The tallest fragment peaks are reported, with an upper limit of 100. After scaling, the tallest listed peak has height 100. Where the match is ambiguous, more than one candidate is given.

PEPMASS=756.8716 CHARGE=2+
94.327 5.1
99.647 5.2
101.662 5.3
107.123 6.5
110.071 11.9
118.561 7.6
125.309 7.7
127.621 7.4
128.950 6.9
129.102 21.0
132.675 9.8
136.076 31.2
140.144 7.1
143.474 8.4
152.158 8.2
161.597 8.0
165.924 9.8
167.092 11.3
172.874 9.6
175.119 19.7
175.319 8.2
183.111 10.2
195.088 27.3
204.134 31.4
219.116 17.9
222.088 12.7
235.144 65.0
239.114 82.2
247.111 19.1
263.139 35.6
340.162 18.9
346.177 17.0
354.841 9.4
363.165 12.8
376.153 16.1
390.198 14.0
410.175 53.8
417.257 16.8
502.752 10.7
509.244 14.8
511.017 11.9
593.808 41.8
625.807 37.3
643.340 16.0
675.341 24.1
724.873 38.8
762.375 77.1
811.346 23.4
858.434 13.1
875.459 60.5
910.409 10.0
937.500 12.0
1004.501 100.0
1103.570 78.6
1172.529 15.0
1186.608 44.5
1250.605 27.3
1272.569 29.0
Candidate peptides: {"YVM(ox)VELSEENKR": "firm, 99%"}
Molecular formula: C64H105N17O23S; Monoisotopic mass: 1511.7290 Da; Precursor error: -0.2 ppm; Cleavages seen: 8 of 11; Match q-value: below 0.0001; Observed mass: 1511.729 Da
Peak assignments:
| m/z | ion |
|---|---|
| 136.08 | immonium Y |
| 175.12 | y_1 |
| 219.12 | int VM(ox)-CO |
| 235.14 | a_2 |
| 247.11 | int VM(ox) |
| 263.14 | b_2 |
| 346.18 | b_3-CH4SO |
| 376.15 | int M(ox)VE |
| 410.18 | b_3 |
| 417.26 | y_3 |
| 502.75 | y_8^2+ |
| 509.24 | b_4 |
| 593.81 | y_10-CH4SO^2+ |
| 625.81 | y_10^2+ |
| 675.34 | y_5 |
| 724.87 | prec-CH4SO^2+ |
| 762.38 | y_6 |
| 858.43 | y_7-NH3 |
| 875.46 | y_7 |
| 1004.50 | y_8 |
| 1103.57 | y_9 |
| 1186.61 | y_10-CH4SO |
| 1250.61 | y_10 |
Likely also present: THTNFVYEEADGK, charge 2, m/z 755.84; its peaks: y_2 204.13, b_2 239.11, b_3 340.16, y_4 390.20, y_7 811.35, y_11 1272.57

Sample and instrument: In terms of species, the sample is from Prevotella intermedia ATCC 25611 = DSM 20706. The sample: strain: ATCC 25611. Cleaved with trypsin. These spectra were measured on Orbitrap Fusion Lumos.